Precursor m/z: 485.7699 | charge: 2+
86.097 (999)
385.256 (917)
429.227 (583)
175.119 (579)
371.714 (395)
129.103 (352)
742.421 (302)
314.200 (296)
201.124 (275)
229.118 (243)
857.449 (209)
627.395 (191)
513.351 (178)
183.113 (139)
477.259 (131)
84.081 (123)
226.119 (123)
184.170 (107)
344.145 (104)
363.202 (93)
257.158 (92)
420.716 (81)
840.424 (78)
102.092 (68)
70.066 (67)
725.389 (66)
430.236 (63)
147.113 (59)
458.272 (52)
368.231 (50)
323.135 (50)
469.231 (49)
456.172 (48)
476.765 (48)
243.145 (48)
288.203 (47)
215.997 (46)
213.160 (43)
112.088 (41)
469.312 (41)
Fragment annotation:
| m/z | ion |
|---|---|
| 70.066 | immonium P |
| 84.081 | immonium K-NH3 |
| 86.097 | immonium L/I |
| 112.088 | immonium R-NH3 |
| 175.119 | y1 |
| 201.124 | a2 |
| 229.118 | b2 |
| 243.145 | int NK |
| 288.203 | y2 |
| 314.200 | y5++ |
| 344.145 | b3 |
| 363.202 | y6-NH3++ |
| 368.231 | y3-NH3 |
| 371.714 | y6++ |
| 385.256 | y3 |
| 420.716 | y7-NH3++ |
| 429.227 | y7++ |
| 476.765 | precursor-H2O++ |
| 477.259 | precursor-NH3++ |
| 513.351 | y4 |
| 627.395 | y5 |
| 725.389 | y6-NH3 |
| 742.421 | y6 |
| 840.424 | y7-NH3 |
| 857.449 | y7 |
Peptide: LDDNKPLR - high
Monoisotopic mass: 969.5243 Da; Intensity explained: 82%; Backbone bonds with an ion: 7 of 7; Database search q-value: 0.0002; Source protein: Isocitrate dehydrogenase [NADP] (Esi_0048_0101, D7G2Q2); Position in protein: 387-394; Organism: Ectocarpus siliculosus; Observed mass: 969.525 Da

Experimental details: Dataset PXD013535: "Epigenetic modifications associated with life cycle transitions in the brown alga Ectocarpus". Origin (species): Ectocarpus siliculosus. Protease for the digest: trypsin. Instrument: Q Exactive HF-X (fragmentation by HCD).